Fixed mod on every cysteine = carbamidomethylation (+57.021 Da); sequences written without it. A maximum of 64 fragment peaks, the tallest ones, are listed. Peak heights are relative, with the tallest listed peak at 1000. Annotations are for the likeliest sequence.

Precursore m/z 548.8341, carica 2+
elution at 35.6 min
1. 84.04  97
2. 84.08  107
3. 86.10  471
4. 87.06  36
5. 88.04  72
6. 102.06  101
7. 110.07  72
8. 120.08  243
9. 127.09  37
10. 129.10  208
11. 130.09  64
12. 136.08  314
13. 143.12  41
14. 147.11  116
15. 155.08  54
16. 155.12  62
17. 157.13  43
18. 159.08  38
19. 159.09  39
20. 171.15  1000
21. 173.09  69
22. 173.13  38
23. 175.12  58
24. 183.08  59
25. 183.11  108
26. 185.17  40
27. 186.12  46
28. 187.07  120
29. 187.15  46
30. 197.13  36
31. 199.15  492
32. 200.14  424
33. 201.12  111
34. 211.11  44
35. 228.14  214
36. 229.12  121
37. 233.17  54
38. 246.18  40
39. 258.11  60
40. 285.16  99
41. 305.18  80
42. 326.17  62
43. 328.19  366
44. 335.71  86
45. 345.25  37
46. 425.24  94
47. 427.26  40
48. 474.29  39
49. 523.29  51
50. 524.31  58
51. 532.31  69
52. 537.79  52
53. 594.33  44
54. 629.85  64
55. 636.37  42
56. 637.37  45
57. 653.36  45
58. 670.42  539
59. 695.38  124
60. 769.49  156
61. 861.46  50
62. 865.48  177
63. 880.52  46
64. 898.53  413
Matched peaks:
  147.11 y(1)
  246.18 y(2)
  345.25 y(3)
  474.29 y(4)
  670.42 y(6)
  335.71 y(6)++
  769.49 y(7)
  898.53 y(8)
  199.15 b(2)
  328.19 b(3)
  427.26 b(4)
  524.31 b(5)
  129.10 y(1)-H2O
  130.09 y(1)-NH3
  880.52 y(8)-H2O
  171.15 a(2)
  197.13 internal VP
  201.12 internal VE-CO
  211.11 internal VE-H2O
  229.12 internal VE
  326.17 internal EVP
  425.24 internal VEVP
  84.04 imm. E-H2O
  84.08 imm. K-NH3
  102.06 imm. E
Peptide: VVEVPVEVVK - 99%
Modified residues: none
Molecular formula: C51H89N11O15
Error: -0.3 ppm
Intensity explained: 54%
Backbone bonds with an ion: 8 of 9
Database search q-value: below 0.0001
Precursor neutral mass: 1095.654 Da
Order taken from the database: none

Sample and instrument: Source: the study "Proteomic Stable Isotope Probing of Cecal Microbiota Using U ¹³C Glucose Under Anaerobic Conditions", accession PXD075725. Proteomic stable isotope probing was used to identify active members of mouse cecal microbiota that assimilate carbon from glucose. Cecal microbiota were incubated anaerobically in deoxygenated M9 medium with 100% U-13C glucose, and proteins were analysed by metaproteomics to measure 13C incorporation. Recorded for this sample: organism: mouse cecal microbiota; treatment: 100% U-13C glucose labelling; medium: deoxygenated M9 medium with 0.3 g/L sodium thioglycolate; setting: anaerobic incubation. Digestion protease: trypsin. The measurements used Orbitrap Fusion Lumos as the mass spectrometer and HCD for fragmentation.